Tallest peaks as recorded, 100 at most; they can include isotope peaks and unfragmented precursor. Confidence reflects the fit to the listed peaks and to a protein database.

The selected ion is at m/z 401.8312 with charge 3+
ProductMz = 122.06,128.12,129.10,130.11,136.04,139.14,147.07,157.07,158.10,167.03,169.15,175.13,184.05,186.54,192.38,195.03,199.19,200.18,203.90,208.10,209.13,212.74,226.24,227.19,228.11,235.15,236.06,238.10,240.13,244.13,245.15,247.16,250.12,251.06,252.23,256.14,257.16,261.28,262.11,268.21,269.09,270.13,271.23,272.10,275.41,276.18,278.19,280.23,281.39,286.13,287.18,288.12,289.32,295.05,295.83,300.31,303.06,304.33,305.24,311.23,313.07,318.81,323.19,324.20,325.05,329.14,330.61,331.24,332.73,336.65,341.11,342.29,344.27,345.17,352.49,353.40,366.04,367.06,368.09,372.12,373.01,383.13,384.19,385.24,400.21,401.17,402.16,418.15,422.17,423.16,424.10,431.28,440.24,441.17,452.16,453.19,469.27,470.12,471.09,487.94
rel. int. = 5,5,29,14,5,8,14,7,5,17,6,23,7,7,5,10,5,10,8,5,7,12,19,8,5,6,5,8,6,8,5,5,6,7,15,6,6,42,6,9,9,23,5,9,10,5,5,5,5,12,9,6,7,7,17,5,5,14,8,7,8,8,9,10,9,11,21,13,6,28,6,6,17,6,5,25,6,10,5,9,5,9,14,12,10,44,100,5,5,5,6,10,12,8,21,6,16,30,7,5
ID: ERDS(ph)PS(ph)PKK
P(correct): 0.99
Molecular formula: C43H76N14O22P2
Bonds covered: 4 of 8
Protein: Pre-mRNA-splicing factor CWC25 homolog (Cwc25, Q9DBF7)
Taxon: Mus musculus
Observed mass: 1202.472 Da
Annotation: {"129.10": "y(1)-H2O+", "270.13": "y(4)++", "147.07": "y(1)+", "286.13": "b(2)+", "372.12": "y(3)+"}

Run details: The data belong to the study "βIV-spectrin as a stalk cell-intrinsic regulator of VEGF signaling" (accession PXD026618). Sampled organism(s): Mus musculus. Spectrometer: Orbitrap Fusion Lumos. Fragment tolerance: 0.5 m/z.